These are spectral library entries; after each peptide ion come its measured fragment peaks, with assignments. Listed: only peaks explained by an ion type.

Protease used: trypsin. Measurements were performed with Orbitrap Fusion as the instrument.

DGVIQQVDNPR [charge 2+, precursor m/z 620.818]
- (173.055, 0.09) <b2>
- (175.118, 0.06) <y1>
- (185.164, 0.05) <internal VI-CO>
- (213.159, 0.03) <internal VI>
- (242.149, 0.21) <internal IQ>
- (244.128, 0.21) <a3>
- (255.145, 0.04) <y2-NH3>
- (257.124, 0.05) <internal QQ>
- (272.123, 1.00) <b3>
- (272.171, 0.29) <y2>
- (357.213, 0.02) <a4>
- (369.188, 0.02) <y3-NH3>
- (370.207, 0.05) <internal IQQ>
- (385.208, 0.14) <b4>
- (386.214, 0.31) <y3>
- (419.711, 0.18) <y7-H2O 2+>
- (428.716, 0.07) <y7 2+>
- (476.745, 0.05) <y8-NH3 2+>
- (485.261, 0.08) <y8 2+>
- (496.242, 0.02) <b5-NH3>
- (501.241, 0.38) <y4>
- (513.266, 0.04) <b5>
- (600.309, 0.45) <y5>
- (641.326, 0.05) <b6>
- (710.359, 0.06) <y6-H2O>
- (711.343, 0.10) <y6-NH3>
- (728.368, 0.90) <y6>
- (740.390, 0.03) <b7>
- (838.417, 0.09) <y7-H2O>
- (839.402, 0.27) <y7-NH3>
- (856.426, 0.99) <y7>
- (952.477, 0.02) <y8-NH3>
- (969.509, 0.45) <y8>
Reliability: high

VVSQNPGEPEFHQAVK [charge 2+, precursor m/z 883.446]
- (147.113, 0.05) <y1>
- (171.148, 0.15) <a2>
- (199.143, 0.18) <b2>
- (216.097, 0.20) <internal SQ>
- (243.107, 0.05) <internal QN>
- (284.123, 0.07) <internal PGE>
- (286.174, 0.06) <b3>
- (317.216, 0.05) <y3>
- (330.139, 0.25) <internal SQN>
- (396.222, 0.06) <b4-H2O>
- (429.209, 0.08) <internal VSQN>
- (445.275, 0.08) <y4>
- (511.250, 0.14) <b5-NH3>
- (528.276, 0.22) <b5>
- (582.333, 0.11) <y5>
- (619.812, 0.12) <y11 2+>
- (639.286, 0.04) <internal PEFHQ>
- (676.831, 0.04) <y12 2+>
- (710.324, 0.03) <internal PEFHQA>
- (729.400, 0.07) <y6>
- (731.862, 0.03) <y13-H2O 2+>
- (775.865, 0.03) <y14-NH3 2+>
- (776.362, 0.03) <y14-NH3 2+ iso1>
- (784.378, 0.16) <y14 2+>
- (793.381, 0.04) <b8-H2O>
- (794.357, 0.10) <b8-NH3>
- (811.392, 0.11) <b8>
- (874.935, 0.10) <p-NH3 2+>
- (955.497, 0.73) <y8>
- (1084.543, 0.07) <y9>
- (1141.561, 0.13) <y10>
- (1220.601, 0.04) <y11-H2O>
- (1238.613, 1.00) <y11>
- (1352.651, 0.16) <y12>
Reliability: high

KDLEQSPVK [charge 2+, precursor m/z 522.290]
- (101.107, 0.06) <a1>
- (129.102, 1.00) <y1-H2O>
- (130.086, 0.21) <y1-NH3>
- (147.112, 0.44) <y1>
- (216.133, 0.04) <a2>
- (226.118, 0.18) <b2-H2O>
- (227.102, 0.10) <b2-NH3>
- (244.129, 0.14) <b2>
- (246.181, 0.08) <y2>
- (343.234, 0.25) <y3>
- (430.266, 0.13) <y4>
- (468.248, 0.06) <b4-H2O>
- (513.288, 0.12) <p-H2O 2+>
- (513.778, 0.77) <p-NH3 2+>
- (541.305, 0.07) <y5-NH3>
- (558.324, 0.16) <y5>
- (597.290, 0.05) <b5-NH3>
- (683.339, 0.09) <b6-H2O>
- (684.328, 0.07) <b6-NH3>
- (687.369, 0.24) <y6>
- (701.347, 0.18) <b6>
- (800.452, 0.45) <y7>
- (879.458, 0.05) <b8-H2O>
- (897.470, 0.29) <b8>
- (915.480, 0.94) <y8>
Reliability: high

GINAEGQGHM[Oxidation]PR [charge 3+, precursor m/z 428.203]
- (143.117, 1.00) <a2>
- (158.092, 0.18) <y1-NH3>
- (171.112, 0.13) <b2>
- (175.118, 0.07) <y1>
- (272.171, 0.16) <y2>
- (315.129, 0.09) <internal NAE>
- (355.208, 0.08) <y3-CH4SO>
- (367.687, 0.08) <y7-CH4SO 2+>
- (399.686, 0.19) <y7 2+>
- (419.206, 0.14) <y3>
- (432.207, 0.06) <y8-CH4SO 2+>
- (455.204, 0.14) <y8-H2O 2+>
- (464.207, 0.14) <y8 2+>
- (467.728, 0.10) <y9-CH4SO 2+>
- (499.726, 0.14) <y9 2+>
- (524.747, 0.14) <y10-CH4SO 2+>
- (548.238, 0.12) <y10-NH3 2+>
- (549.286, 0.20) <y5-CH4SO>
- (556.263, 0.08) <y4>
- (556.748, 0.22) <y10 2+>
- (613.286, 0.20) <y5>
- (734.368, 0.21) <y7-CH4SO>
- (798.364, 0.21) <y7>
- (863.407, 0.12) <y8-CH4SO>
- (927.407, 0.11) <y8>
Reliability: high

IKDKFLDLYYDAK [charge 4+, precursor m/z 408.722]
- (136.075, 1.00) <immonium Y>
- (147.112, 0.13) <y1>
- (200.139, 0.04) <y2-H2O>
- (201.123, 0.06) <y2-NH3>
- (218.149, 0.33) <y2>
- (229.118, 0.03) <internal LD>
- (242.186, 0.03) <b2>
- (244.129, 0.01) <internal KD>
- (248.623, 0.03) <y4 2+>
- (249.159, 0.01) <b6 3+>
- (251.102, 0.02) <internal YD-CO>
- (279.097, 0.06) <internal YD>
- (315.165, 0.02) <y3-H2O>
- (316.151, 0.02) <y3-NH3>
- (333.177, 0.23) <y3>
- (350.134, 0.01) <internal YDA>
- (357.214, 0.02) <b3>
- (376.187, 0.02) <internal FLD>
- (421.741, 0.01) <b7-H2O 2+>
- (430.747, 0.10) <b7 2+>
- (478.229, 0.02) <y4-H2O>
- (485.307, 0.01) <b4>
- (487.288, 0.04) <b8 2+>
- (496.240, 0.30) <y4>
- (504.281, 0.02) <internal DKFL>
- (604.380, 0.01) <a5>
- (614.365, 0.02) <b5-H2O>
- (632.373, 0.04) <b5>
- (659.301, 0.04) <y5>
- (717.463, 0.01) <a6>
- (727.448, 0.01) <b6-H2O>
- (745.460, 0.06) <b6>
- (832.490, 0.01) <a7>
- (842.474, 0.04) <b7-H2O>
- (860.483, 0.23) <b7>
- (973.566, 0.07) <b8>
Reliability: high